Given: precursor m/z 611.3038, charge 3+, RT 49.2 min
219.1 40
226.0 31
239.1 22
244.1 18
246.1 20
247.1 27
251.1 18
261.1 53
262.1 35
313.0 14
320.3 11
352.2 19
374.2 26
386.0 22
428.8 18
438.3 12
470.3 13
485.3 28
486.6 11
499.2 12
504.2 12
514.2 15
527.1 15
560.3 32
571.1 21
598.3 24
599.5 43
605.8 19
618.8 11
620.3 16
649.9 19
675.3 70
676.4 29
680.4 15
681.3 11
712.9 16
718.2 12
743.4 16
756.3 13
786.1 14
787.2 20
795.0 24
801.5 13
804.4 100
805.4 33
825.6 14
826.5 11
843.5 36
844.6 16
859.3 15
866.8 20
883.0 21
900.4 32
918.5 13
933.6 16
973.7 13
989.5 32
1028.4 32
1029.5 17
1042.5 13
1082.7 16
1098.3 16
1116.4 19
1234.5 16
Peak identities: y(2) +NK 261.1; y(3) +L 374.2; y(4) +W 560.3; y(5) +D 675.3; y(6) +E 804.4; y(8) +GQ 989.5; y(11) +TGS 1234.5; y(15)^2 866.8; b(2) +VF 247.1; b(4) +TH 485.3; b(5) +I 598.3; b(7) +TG 756.3; b(9) +SG 900.4; b(10) +Q 1028.4; y(2)-NH3 244.1; a(2) 219.1; b(15)^2 or b(8) 843.5; y(5) M+1 676.4; y(6) M+1 805.4; b(10) M+1 1029.5
Candidate: VFTHITGSGQEDWLNK - confident
Chemical formula: C82H122N22O26
Matched intensity: 47%
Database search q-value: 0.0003
Stretches of unproven order: T3-H4, T6-G7, N15-K16

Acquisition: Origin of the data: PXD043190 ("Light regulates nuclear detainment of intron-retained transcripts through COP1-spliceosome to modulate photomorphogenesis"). Organism: Arabidopsis thaliana. The protease here was trypsin. Measured on Orbitrap Fusion (HCD). Expect fragment mass errors of up to 0.5 m/z.